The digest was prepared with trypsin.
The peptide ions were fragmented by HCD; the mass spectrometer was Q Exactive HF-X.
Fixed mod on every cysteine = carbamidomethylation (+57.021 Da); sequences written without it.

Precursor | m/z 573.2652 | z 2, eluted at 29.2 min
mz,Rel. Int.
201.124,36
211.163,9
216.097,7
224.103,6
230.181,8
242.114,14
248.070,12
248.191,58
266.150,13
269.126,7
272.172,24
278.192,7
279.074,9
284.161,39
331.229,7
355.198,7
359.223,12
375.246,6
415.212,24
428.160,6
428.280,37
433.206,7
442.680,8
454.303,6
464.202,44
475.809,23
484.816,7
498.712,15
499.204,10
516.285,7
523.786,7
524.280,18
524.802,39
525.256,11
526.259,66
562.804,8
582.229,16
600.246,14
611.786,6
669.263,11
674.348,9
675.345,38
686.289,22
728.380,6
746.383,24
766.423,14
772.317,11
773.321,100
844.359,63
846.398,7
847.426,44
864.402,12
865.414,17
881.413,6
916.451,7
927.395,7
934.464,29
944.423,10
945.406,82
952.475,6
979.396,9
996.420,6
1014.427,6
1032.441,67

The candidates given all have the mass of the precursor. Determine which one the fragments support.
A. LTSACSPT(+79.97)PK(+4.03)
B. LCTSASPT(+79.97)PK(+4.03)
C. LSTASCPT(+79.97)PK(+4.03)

Option C.

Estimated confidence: firm, 99%
Matched peaks:
201.124 → b2
230.181 → y2-H2O
248.070 → int(SC)
248.191 → y2
279.074 → int(PT(+79.97))
284.161 → b3-H2O
331.229 → y3-H3PO4
355.198 → b4-H2O
428.280 → y4-H3PO4
464.202 → y8-H2O²⁺
524.280 → parent-H3PO4²⁺
526.259 → y4
669.263 → y5-NH3
675.345 → y6-H3PO4
686.289 → y5
746.383 → y7-H3PO4
773.321 → y6
844.359 → y7
847.426 → y8-H3PO4
927.395 → y8-H2O
934.464 → y9-H3PO4
945.406 → y8
1014.427 → y9-H2O
1032.441 → y9